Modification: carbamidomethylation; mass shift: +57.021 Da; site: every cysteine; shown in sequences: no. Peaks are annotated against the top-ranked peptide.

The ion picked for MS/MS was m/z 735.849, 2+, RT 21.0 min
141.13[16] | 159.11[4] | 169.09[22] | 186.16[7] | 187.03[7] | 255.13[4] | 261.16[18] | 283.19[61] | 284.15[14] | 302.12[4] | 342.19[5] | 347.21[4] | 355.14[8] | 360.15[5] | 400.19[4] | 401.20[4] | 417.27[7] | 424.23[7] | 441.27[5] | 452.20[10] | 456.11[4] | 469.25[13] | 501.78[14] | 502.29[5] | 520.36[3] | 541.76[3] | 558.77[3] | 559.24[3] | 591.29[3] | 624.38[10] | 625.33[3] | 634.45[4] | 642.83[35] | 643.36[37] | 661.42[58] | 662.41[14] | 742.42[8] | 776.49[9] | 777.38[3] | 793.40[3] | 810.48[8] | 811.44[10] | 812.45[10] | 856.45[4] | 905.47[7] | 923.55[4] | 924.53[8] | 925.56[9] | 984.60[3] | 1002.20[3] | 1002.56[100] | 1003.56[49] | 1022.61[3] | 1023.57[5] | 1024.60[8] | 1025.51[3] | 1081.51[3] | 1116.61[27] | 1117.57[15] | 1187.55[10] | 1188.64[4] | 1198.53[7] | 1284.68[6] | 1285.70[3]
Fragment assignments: y3 (261.16) | y4 (360.15) | y5 (417.27) | y7 (661.42) | y8 (776.49) | y9 (905.47) | y10 (1002.56) | y10++ (501.78) | y11 (1116.61) | y11++ (558.77) | y12 (1187.55) | y13 (1284.68) | y13++ (642.83) | b2 (187.03) | b3 (284.15) | b4 (355.14) | b5 (469.25) | b8 (810.48) | y2-H2O (186.16) | y4-H2O (342.19) | y5-NH3 (400.19) | y10-H2O (984.60) | b2-H2O (169.09) | b5-NH3 (452.20) | b8-NH3 (793.40) | a2 (159.11) | a5 (441.27) | y7 13C (662.41) | y8 13C (777.38) | y10 13C (1003.56) | y11 13C (1117.57) | y12 13C (1188.64) | y13 13C (1285.70)
Interpretation: GEPANPEDPFGVGGK [99%]
Chemical formula: C64H95N17O23; Theoretical neutral mass: 1469.6787 Da; Share of listed intensity explained: 66%; Protein: Cytochrome c oxidase subunit I (Nmar_0184, A9A1V9); Protein positions: 482-496; Order not fixed by the main ion series: G1-E2, P9-F10, G13-K15

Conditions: Sample source (organism): Nitrosopumilus maritimus SCM1. The sample: strain: SCM1; material: whole cells; medium: trace metal clean medium with 1 mM ammonia. The digest was prepared with trypsin. Acquisition was done on Orbitrap Fusion. Expect fragment mass errors of up to 0.5 m/z.